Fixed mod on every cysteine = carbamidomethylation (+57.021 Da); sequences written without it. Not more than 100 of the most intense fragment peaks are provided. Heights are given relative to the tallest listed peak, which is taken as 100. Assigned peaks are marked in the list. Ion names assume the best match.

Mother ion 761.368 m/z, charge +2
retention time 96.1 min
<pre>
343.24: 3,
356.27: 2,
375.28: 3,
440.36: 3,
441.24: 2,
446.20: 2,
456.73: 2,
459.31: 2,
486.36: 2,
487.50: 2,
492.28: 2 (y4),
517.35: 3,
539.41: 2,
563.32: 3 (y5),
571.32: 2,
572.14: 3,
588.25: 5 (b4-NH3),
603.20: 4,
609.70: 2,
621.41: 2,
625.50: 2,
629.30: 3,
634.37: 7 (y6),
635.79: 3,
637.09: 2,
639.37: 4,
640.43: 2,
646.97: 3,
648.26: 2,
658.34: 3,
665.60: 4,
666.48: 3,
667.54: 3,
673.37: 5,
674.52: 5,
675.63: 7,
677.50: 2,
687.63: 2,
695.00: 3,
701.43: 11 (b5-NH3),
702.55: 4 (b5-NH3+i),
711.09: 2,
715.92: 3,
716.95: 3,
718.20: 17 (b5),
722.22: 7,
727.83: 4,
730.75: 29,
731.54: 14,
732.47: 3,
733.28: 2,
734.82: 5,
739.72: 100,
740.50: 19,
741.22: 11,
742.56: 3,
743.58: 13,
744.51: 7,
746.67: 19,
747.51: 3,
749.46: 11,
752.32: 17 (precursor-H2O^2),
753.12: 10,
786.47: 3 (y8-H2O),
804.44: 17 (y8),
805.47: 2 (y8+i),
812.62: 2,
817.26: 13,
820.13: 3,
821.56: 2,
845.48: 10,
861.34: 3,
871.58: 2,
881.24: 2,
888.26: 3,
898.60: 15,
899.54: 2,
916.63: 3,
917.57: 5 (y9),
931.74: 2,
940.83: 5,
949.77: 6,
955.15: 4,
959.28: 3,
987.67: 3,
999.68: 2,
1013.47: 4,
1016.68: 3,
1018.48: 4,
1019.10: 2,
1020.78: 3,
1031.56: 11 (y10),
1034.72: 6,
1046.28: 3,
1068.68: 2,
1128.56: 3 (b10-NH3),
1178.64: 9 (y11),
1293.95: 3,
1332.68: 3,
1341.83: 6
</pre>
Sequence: (+43.01)-HYFNIGIAADTEK
Confidence: good
Theoretical neutral mass: 1520.7260 Da
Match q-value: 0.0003
Protein match: Dihydrolipoyllysine-residue acetyltransferase component of pyruvate dehydrogenase complex (pdhC, P21883)
Protein positions: 302-314
Order not shown by the fragments: H1-Y2, G6-I7, D10-K13

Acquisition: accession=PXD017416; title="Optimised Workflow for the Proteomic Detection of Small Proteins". Organism: Bacillus subtilis subsp. subtilis str. 168. Cleaved with trypsin. The fragmentation method was CID. Fragment tolerance: 0.5 m/z.